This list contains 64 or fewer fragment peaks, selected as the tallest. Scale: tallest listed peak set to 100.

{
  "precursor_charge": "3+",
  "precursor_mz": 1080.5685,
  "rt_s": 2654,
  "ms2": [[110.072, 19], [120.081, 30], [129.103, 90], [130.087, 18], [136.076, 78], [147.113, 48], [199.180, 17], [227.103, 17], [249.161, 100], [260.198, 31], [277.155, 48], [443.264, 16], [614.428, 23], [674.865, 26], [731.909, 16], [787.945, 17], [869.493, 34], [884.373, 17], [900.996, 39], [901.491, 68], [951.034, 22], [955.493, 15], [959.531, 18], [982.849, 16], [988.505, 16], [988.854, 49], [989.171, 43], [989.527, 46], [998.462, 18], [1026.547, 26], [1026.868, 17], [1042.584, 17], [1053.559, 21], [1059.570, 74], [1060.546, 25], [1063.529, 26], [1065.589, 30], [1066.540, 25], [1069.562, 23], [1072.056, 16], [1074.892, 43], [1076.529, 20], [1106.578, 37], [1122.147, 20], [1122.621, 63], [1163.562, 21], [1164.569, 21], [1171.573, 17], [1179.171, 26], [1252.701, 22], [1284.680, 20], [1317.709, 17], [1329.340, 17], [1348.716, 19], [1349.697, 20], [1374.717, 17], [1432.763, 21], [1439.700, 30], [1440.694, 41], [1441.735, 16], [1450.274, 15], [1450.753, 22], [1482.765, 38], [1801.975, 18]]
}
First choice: YLTDDEFINTKVPEIINKM(+15.99)ESELGALIK [90%]
Elemental formula: C145H235N33O48S
Calculated mass: 3238.6683 Da
Share of listed intensity explained: 45%
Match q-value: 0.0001
Neutral mass: 3238.684 Da
Stretches of unproven order: Y1-L2, T3-F7, I8-V12, P13-E14, N17-K18, E20-E22, L23-L26
Identified fragments:
imm. F: 120.08
y1-H2O: 129.10
y1-NH3: 130.09
imm. Y: 136.08
y1: 147.11
a2: 249.16
y2: 260.20
b2: 277.16
int. NTKV: 443.26
y6: 614.43
y12++: 674.87
y14++: 787.95
b7: 884.37
y16++: 901.00
y16++ isotope: 901.49
y9: 959.53
y10-CH4SO: 1042.58
p-NH3+++: 1074.89
y10: 1106.58
y12: 1348.72
b12: 1439.70
b12 isotope: 1440.69

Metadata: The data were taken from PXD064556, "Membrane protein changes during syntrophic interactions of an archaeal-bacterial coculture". The study covers Nitratidesulfovibrio vulgaris str. Hildenborough and Methanococcus maripaludis S2. Experimental condition: treatment: monoculture; material: whole cells; medium: CCMA medium, anaerobic, 37 °C; time: stationary phase. Digestion of the proteins employed trypsin. Fragmentation by HCD; spectra measured on Orbitrap Exploris 480.